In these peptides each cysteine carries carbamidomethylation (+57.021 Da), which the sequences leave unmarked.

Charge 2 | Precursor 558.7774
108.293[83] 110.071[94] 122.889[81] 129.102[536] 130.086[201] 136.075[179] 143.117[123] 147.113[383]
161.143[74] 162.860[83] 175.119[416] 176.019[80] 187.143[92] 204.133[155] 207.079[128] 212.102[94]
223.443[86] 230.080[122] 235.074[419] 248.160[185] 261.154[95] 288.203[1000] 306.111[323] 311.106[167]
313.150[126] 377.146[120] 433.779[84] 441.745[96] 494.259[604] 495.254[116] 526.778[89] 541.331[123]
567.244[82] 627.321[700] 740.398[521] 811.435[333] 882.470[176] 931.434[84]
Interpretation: M[Oxidation]SAALSHDLR, confident
Monoisotopic mass: 1115.5393 Da
Matched intensity: 54%
Cleavages seen: 6 of 9
Source protein: Large ribosomal subunit protein uL24 (rpl26, Q54QM8)
Residues: 30-39
Observed mass: 1115.540 Da
Peak labels:
immonium H: 110.071
y(1): 175.119
a(2): 207.079
b(2): 235.074
y(2): 288.203
b(3): 306.111
b(4)-64: 313.150
b(4): 377.146
y(8)(2+): 441.745
p-64(2+): 526.778
y(5): 627.321
y(6): 740.398
y(7): 811.435
y(8): 882.470

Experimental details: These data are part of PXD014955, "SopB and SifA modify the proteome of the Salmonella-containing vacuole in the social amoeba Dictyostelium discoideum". The study covers Dictyostelium discoideum and Salmonella enterica subsp. enterica serovar Typhimurium str. 14028S. Conditions of this sample: fraction: gel slice 3. The protein sample was treated with trypsin for digestion. Acquisition details: instrument Q Exactive, fragmentation HCD.